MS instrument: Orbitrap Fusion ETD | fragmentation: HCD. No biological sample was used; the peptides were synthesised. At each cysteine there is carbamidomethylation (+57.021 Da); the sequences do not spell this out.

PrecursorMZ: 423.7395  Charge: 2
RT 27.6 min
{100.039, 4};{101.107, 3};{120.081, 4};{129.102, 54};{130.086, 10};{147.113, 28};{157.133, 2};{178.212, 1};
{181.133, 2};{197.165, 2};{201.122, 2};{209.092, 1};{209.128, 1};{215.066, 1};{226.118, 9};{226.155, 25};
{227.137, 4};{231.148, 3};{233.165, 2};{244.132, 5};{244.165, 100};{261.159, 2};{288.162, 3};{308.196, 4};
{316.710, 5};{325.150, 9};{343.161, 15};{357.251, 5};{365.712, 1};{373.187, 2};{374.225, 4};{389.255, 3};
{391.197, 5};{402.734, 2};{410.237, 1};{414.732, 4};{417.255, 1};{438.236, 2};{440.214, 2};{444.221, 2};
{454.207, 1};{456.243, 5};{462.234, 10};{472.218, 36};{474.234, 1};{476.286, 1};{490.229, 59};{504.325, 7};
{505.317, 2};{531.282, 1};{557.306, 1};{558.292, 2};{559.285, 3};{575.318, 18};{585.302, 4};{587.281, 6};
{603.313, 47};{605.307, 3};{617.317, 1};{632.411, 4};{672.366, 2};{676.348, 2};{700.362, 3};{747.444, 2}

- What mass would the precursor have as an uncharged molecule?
  By the relation M = (m/z − 1.00728) × 2, M is 845.464 Da.

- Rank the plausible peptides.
  (ac)-GDKFIPK (very likely)

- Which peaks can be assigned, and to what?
  - y2+, 244.165
- b4+, 490.229
- y1-H2O+, 129.102
- b5+, 603.313
- b4-H2O+, 472.218
- y1+, 147.113
- y2-H2O+, 226.155
- a5+, 575.318
- b3+, 343.161
- y1-NH3+, 130.086
- a4+, 462.234
- b3-H2O+, 325.150
- y3+, 357.251
- y5++, 316.710
- int DKF, 391.197
- y5-NH3++, 308.196
- y5+, 632.411
- y6++, 374.225
- y2-NH3+, 227.137
- b1+, 100.039
- b5-H2O+, 585.302
- parent-H2O++, 414.732
- imm. F, 120.081
- int KFI, 389.255
- imm. K, 101.107
- b6+, 700.362
- y6+, 747.444
- int FI-CO, 233.165
- a6+, 672.366
- int FI, 261.159
- y6-NH3++, 365.712
- b2+, 215.066

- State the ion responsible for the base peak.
  The peak at m/z 244.165 is the ion y2+, which here means the last 2 residues (PK), charge 1+.